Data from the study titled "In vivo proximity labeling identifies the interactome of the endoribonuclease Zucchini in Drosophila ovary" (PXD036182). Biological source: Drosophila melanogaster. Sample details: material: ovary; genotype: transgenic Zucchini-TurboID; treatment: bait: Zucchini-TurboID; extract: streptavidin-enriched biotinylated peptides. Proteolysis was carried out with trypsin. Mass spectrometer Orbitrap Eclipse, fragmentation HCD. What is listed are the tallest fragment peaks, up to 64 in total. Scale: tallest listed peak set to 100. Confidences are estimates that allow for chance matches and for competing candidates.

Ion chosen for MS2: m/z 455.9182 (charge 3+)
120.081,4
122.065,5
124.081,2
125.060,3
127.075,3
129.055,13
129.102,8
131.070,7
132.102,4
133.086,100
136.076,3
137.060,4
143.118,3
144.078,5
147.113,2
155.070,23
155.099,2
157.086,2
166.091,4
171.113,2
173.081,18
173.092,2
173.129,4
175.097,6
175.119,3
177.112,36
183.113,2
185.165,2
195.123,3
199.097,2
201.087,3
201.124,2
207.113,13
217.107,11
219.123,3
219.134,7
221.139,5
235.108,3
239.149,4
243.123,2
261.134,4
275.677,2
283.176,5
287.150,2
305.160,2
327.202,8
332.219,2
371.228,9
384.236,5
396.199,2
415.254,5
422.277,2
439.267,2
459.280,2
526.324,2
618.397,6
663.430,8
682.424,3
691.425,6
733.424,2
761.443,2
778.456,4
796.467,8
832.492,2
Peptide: SFVAEVDPVFKK (probable)
PTMs: none
Calculated mass: 1364.7340 Da
Precursor error: -0.9 ppm
Share of listed intensity explained: 10%
Explained peaks: 147.113 y(1) | 422.277 y(3) | 618.397 y(5) | 733.424 y(6) | 832.492 y(7) | 235.108 b(2) | 129.102 y(1)-H2O | 207.113 a(2) | 120.081 imm. F